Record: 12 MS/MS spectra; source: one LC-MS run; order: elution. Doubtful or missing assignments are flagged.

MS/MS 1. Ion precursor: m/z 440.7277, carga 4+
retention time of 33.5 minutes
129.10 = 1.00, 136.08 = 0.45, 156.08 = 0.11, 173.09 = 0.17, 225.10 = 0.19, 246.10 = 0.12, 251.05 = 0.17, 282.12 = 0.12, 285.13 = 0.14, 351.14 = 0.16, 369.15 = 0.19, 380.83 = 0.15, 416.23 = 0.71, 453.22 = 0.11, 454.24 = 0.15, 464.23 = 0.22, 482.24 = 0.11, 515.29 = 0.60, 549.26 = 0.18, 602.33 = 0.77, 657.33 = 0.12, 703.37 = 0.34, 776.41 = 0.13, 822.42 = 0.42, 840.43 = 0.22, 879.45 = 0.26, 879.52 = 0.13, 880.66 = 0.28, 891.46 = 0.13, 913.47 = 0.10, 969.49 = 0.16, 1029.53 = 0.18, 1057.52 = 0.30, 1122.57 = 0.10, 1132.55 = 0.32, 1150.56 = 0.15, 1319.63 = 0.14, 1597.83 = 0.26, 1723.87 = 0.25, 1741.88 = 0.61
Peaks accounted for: 136.08 (imm(Y)) | 173.09 (y2) | 225.10 (SH internal) | 282.12 (b3) | 285.13 (FH internal) | 351.14 (b4-H2O) | 369.15 (b4) | 416.23 (y4) | 454.24 (a5) | 464.23 (b5-H2O) | 482.24 (b5) | 515.29 (y5) | 602.33 (y6) | 703.37 (y7) | 822.42 (y8-H2O) | 840.43 (y8) | 969.49 (y9-H2O) | 1029.53 (a9) | 1057.52 (b9) | 1132.55 (y10-H2O) | 1150.56 (y10) | 1597.83 (y14-H2O)
Possible peptides: {"GSHSLKYFHTSVSRPG": "99%"}
Protein: HLA class I histocompatibility antigen, alpha chain E (HLA-E, P13747)
Order not fixed by the main ion series: G1-H3, Y7-F8, S13-R14, P15-G16

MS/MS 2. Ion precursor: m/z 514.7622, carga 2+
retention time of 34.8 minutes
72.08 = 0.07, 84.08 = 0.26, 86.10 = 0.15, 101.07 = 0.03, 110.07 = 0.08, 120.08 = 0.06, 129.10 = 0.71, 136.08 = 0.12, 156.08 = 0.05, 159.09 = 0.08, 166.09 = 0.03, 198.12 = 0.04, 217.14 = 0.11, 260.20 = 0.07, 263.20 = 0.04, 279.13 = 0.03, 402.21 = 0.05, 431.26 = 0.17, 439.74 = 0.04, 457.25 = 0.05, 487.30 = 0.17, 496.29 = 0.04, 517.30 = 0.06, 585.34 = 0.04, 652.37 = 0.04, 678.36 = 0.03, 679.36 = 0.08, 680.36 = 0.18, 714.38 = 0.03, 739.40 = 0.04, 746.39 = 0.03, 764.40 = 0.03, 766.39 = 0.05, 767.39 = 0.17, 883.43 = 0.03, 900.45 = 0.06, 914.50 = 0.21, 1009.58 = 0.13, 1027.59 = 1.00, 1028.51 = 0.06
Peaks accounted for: 84.08 (imm(K-NH3)) | 86.10 (imm(L/I)) | 101.07 (a2) | 110.07 (imm(H)) | 156.08 (y1) | 159.09 (imm(W)) | 585.34 (y5) | 714.38 (y6) | 883.43 (y7-NH3) | 900.45 (y7) | 1028.51 (parent)
Possible peptides: {"GAWETKISH": "90%"}
Protein: Protein LYRIC (MTDH, Q86UE4)
Order not fixed by the main ion series: G1-A2, T5-S8

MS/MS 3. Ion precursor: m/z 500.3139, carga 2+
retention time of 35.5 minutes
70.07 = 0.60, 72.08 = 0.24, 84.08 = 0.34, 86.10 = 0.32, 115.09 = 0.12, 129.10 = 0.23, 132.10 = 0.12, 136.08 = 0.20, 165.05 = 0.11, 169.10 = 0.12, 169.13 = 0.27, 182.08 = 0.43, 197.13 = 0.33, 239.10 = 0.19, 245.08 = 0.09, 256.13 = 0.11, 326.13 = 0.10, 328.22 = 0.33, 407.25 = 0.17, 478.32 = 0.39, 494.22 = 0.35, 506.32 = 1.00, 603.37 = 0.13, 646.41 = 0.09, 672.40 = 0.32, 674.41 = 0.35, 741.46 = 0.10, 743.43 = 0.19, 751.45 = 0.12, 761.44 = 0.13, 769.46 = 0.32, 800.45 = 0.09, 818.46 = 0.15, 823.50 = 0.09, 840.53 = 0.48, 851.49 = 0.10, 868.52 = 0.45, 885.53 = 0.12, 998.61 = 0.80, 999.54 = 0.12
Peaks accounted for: 70.07 (imm(P)) | 72.08 (imm(V)) | 84.08 (imm(K-NH3)) | 86.10 (imm(L/I)) | 132.10 (y1) | 328.22 (y3) | 672.40 (b6) | 741.46 (a7) | 751.45 (b7-H2O) | 769.46 (b7) | 840.53 (a8) | 851.49 (b8-NH3) | 868.52 (b8)
Possible peptides: {"KSKNLTPVL": "90%"}
Protein: F-actin-uncapping protein LRRC16A (CARMIL1, Q5VZK9)
Order not fixed by the main ion series: K1-T6
Apparently also in the isolation window: RIHVPASGY, charge 2, m/z 500.27; its peaks: 182.08 (y1) | 239.10 (y2) | 326.13 (y3) | 407.25 (b3) | 494.22 (y5) | 506.32 (b4) | 603.37 (b5) | 674.41 (b6) | 761.44 (b7) | 818.46 (b8)

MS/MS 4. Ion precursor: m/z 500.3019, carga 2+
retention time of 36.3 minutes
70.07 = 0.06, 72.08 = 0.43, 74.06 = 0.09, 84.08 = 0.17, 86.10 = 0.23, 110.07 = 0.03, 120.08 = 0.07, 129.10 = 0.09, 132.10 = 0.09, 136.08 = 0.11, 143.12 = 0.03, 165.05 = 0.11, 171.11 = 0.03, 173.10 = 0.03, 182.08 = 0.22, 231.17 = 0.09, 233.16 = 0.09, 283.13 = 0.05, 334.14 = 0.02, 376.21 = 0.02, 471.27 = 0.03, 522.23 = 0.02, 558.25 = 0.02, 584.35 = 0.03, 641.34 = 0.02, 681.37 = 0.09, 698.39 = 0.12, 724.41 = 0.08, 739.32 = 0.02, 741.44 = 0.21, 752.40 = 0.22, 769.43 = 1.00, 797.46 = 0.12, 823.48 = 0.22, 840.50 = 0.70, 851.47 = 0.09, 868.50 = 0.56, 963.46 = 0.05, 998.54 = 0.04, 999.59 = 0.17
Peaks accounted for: 72.08 (imm(V)) | 84.08 (imm(K-NH3)) | 86.10 (imm(L/I)) | 132.10 (y1) | 143.12 (AV-CO internal) | 171.11 (AV internal) | 231.17 (y2) | 376.21 (b7-H2O++) | 471.27 (b4) | 584.35 (b5) | 681.37 (b6-NH3) | 698.39 (b6) | 741.44 (a7) | 752.40 (b7-NH3) | 769.43 (b7) | 840.50 (a8) | 851.47 (b8-NH3) | 868.50 (b8) | 999.59 (parent)
Possible peptides: {"KARDINAVL": "99%"}
Protein: Double-stranded RNA-specific adenosine deaminase (ADAR, P55265)
Order not fixed by the main ion series: K1-D4

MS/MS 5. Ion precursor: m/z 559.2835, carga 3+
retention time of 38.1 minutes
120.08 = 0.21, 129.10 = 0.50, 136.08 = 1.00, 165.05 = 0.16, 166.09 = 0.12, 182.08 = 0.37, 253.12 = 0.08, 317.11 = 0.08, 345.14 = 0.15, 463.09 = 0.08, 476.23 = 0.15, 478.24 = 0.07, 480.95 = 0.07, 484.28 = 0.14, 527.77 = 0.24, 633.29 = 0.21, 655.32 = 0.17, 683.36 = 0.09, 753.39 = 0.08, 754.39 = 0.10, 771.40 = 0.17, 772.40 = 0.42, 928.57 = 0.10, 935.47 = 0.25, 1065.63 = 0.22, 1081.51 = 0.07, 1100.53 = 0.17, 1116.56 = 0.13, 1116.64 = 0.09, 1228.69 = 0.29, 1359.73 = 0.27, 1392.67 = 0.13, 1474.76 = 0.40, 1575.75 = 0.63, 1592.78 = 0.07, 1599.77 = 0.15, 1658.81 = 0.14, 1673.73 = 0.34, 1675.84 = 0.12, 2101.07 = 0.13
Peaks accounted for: 136.08 (imm(Y)) | 317.11 (b3) | 928.57 (y8) | 1065.63 (y9) | 1228.69 (y10) | 1359.73 (y11) | 1474.76 (y12) | 1675.84 (parent)
Possible peptides: {"SNDMYHSRALQVVR": "90%"}
Protein: Cystatin-C (CST3, P01034)
Order not fixed by the main ion series: S1-N2, S7-R14

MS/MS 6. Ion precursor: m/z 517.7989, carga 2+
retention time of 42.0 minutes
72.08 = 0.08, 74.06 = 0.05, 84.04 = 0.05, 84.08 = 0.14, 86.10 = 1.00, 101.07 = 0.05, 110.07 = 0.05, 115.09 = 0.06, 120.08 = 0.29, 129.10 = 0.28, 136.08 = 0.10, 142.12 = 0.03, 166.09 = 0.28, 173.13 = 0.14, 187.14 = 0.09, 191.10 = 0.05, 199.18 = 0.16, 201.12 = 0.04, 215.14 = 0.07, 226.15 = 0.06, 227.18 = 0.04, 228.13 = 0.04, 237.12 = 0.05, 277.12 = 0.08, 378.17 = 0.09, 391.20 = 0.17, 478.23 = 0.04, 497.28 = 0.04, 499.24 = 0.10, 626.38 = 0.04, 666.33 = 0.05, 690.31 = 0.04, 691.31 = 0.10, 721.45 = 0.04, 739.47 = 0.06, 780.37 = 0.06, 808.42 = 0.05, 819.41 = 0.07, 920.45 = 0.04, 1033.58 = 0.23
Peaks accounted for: 74.06 (imm(T)) | 84.04 (imm(Q-NH3)) | 84.08 (imm(K-NH3)) | 86.10 (imm(L/I)) | 101.07 (imm(Q)) | 120.08 (imm(F)) | 166.09 (y1) | 199.18 (a2) | 227.18 (b2) | 277.12 (y2-NH3) | 478.23 (y4) | 808.42 (y7)
Possible peptides: {"IIKTTPSQF": "90%"}
Protein: Nipped-B-like protein (NIPBL, Q6KC79)
Order not fixed by the main ion series: K3-T5, P6-Q8

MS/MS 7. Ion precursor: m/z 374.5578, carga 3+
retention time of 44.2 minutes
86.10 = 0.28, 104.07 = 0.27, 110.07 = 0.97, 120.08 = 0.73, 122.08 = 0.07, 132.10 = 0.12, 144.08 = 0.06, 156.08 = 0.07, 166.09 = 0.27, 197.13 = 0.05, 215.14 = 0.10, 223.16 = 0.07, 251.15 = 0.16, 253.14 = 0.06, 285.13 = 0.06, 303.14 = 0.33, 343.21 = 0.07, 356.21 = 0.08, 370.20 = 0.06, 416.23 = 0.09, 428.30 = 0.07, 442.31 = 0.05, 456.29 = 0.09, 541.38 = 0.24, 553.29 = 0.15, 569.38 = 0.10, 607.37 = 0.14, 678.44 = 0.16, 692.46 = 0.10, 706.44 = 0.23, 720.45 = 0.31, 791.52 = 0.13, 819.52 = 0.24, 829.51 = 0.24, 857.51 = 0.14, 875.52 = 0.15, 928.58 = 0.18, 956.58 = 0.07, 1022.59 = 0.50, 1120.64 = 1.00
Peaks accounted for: 86.10 (imm(L/I)) | 110.07 (imm(H)) | 120.08 (imm(F)) | 166.09 (y1) | 223.16 (LH-CO internal) | 251.15 (LH internal) | 285.13 (y2-H2O) | 303.14 (y2) | 343.21 (b3) | 416.23 (y3) | 428.30 (a4) | 456.29 (b4) | 541.38 (a5) | 553.29 (y4) | 569.38 (b5) | 678.44 (a6) | 706.44 (b6) | 791.52 (a7) | 819.52 (b7) | 928.58 (a8) | 956.58 (b8) | 1022.59 (y8)
Possible peptides: {"VSRLLHLHF": "99%"}
Protein: Centromere protein X (CENPX, A8MT69)
Order not fixed by the main ion series: S2-R3

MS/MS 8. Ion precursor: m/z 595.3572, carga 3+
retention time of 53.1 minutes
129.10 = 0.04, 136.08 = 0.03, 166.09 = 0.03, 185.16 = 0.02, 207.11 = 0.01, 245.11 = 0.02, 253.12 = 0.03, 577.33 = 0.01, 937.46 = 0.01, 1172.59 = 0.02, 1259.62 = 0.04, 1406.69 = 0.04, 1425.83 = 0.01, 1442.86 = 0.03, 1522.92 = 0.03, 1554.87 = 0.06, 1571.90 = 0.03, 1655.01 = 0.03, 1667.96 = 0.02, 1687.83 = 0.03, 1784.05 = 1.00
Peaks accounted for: 136.08 (imm(Y)) | 185.16 (a2) | 245.11 (y2) | 577.33 (b10-H2O++) | 1425.83 (y12-NH3) | 1442.86 (y12) | 1522.92 (b13-NH3) | 1554.87 (y13-NH3) | 1571.90 (y13) | 1667.96 (y14-NH3) | 1784.05 (parent)
Possible peptides: {"VIEYARLRGIRVLPE": "60%"}

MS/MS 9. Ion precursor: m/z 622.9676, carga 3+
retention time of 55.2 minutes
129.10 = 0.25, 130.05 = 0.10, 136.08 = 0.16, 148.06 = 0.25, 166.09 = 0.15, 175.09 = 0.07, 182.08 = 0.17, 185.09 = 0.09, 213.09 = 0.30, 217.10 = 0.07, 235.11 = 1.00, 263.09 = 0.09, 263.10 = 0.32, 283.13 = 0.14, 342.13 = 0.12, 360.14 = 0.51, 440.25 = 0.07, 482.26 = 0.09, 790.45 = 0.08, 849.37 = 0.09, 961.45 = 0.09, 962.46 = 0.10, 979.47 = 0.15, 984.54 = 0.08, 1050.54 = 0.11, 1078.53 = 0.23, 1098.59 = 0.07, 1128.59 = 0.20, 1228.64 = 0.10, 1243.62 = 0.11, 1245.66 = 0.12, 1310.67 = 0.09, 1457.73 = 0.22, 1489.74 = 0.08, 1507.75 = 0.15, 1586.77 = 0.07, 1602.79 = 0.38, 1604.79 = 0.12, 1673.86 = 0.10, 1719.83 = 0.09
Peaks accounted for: 130.05 (y1-H2O) | 148.06 (y1) | 185.09 (PD-CO internal) | 213.09 (PD internal) | 235.11 (a2) | 263.09 (y2) | 263.10 (b2) | 342.13 (y3-H2O) | 360.14 (y3) | 1457.73 (y13) | 1489.74 (b13-H2O) | 1507.75 (b13) | 1604.79 (b14) | 1719.83 (b15)
Possible peptides: {"DFFNGKELNKSINPDE": "90%"}
Order not fixed by the main ion series: D1-F2, N4-N13

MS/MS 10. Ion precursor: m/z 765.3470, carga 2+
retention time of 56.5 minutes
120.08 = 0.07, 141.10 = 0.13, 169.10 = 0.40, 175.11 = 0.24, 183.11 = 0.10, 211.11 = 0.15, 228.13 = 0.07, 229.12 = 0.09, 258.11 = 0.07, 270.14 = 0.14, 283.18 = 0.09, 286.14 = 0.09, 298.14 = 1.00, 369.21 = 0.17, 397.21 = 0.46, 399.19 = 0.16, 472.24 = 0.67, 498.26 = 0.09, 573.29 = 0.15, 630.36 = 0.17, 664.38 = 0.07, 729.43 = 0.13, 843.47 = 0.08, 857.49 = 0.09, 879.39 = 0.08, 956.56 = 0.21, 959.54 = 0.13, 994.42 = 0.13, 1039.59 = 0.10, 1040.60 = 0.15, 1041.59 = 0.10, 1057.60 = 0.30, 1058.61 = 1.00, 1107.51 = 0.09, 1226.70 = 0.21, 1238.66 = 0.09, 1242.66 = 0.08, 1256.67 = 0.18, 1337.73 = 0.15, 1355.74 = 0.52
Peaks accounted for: 120.08 (imm(F)) | 258.11 (b3-H2O) | 879.39 (y7) | 994.42 (y8) | 1107.51 (y9)
Possible peptides: {"TSSFLDQRFQDAD": "90%"}
Protein: Endothelin-converting enzyme 1 (ECE1, P42892)
Order not fixed by the main ion series: T1-F4, Q7-D13

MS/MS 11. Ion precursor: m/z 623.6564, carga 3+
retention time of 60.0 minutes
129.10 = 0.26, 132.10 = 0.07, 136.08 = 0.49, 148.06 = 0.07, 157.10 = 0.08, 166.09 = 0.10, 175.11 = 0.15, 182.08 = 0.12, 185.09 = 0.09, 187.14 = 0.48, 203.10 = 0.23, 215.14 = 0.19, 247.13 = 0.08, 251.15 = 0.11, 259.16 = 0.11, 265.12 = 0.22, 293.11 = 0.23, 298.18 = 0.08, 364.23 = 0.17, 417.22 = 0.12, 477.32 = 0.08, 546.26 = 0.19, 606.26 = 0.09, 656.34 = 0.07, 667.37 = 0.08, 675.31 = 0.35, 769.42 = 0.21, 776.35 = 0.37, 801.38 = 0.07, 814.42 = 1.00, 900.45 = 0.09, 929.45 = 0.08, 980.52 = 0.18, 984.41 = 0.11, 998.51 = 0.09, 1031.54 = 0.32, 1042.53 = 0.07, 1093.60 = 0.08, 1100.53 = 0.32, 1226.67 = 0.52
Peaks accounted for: 136.08 (imm(Y)) | 265.12 (a2) | 293.11 (b2) | 364.23 (ILH internal) | 417.22 (y3) | 477.32 (ILHL internal) | 546.26 (y4) | 656.34 (b5) | 675.31 (y5) | 769.42 (b6) | 776.35 (y6) | 980.52 (b8) | 1093.60 (b9) | 1100.53 (y9)
Possible peptides: {"YEILHLPNLTEEQRN": "99%"}
Protein: Immunoglobulin G-binding protein A (spa, P38507)
Order not fixed by the main ion series: Y1-E2, I3-H5, P7-N8, Q13-N15

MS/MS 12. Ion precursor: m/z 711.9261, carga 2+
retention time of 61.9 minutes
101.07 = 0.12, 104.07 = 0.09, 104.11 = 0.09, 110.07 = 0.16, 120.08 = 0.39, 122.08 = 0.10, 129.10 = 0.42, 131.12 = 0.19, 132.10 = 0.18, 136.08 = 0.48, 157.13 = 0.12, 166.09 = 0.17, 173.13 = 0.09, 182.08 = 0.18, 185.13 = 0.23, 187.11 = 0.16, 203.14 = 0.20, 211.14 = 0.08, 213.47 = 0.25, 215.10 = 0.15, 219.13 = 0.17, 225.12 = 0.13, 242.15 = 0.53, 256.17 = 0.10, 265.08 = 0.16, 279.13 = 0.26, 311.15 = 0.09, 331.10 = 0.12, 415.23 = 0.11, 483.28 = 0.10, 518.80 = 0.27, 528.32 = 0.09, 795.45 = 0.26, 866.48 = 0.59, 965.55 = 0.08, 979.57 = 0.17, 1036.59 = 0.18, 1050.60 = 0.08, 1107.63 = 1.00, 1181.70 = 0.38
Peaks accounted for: 101.07 (imm(Q)) | 132.10 (y1) | 185.13 (y2-H2O) | 203.14 (y2) | 225.12 (b2-NH3) | 242.15 (b2) | 256.17 (AAL internal) | 483.28 (b10++) | 518.80 (b11++) | 965.55 (b10) | 1036.59 (b11) | 1107.63 (b12) | 1181.70 (y13)
Possible peptides: {"LQPLRSAAGAAALAL": "90%"}
Protein: Tumor necrosis factor ligand superfamily member 9 (TNFSF9, P41273)
Order not fixed by the main ion series: L1-Q2, P3-A10

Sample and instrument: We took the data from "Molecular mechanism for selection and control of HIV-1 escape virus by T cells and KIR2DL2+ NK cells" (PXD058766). The study covers Homo sapiens and Human immunodeficiency virus 1. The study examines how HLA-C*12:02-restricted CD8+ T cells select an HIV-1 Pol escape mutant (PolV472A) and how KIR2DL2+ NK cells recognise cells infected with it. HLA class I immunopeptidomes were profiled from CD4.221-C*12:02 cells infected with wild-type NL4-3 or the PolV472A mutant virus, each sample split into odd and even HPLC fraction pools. No protease digestion was performed before the peptides were measured. Tandem mass spectra were obtained on Q Exactive HF.